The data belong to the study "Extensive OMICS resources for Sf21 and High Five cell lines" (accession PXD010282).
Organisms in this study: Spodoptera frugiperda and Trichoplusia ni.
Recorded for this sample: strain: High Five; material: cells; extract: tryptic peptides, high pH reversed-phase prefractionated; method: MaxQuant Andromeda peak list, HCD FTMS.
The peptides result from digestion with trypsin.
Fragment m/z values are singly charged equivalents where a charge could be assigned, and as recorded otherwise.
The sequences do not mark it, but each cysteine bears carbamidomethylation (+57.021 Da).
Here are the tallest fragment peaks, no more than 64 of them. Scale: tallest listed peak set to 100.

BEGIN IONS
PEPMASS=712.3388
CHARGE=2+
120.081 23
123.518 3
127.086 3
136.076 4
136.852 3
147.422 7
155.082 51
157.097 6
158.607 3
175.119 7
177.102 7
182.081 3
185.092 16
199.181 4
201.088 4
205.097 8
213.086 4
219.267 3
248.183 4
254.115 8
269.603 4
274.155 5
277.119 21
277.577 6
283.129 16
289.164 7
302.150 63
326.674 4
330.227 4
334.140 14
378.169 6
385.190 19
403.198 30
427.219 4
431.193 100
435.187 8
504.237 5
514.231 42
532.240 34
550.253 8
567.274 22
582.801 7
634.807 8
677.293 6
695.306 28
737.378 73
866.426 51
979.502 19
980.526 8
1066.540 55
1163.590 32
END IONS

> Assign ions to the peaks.
  737.378 y6
  1066.540 y9
  866.426 y7
  1163.590 y10
  120.081 F immonium
  567.274 y4
  979.502 y8
  550.253 y4-NH3
  289.164 y2
  175.119 y1
  427.219 internal PSLE

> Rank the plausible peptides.
[Acetyl]-MSPSLEGIMFNR
Probability correct: 0.99

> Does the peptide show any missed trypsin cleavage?
Zero missed sites.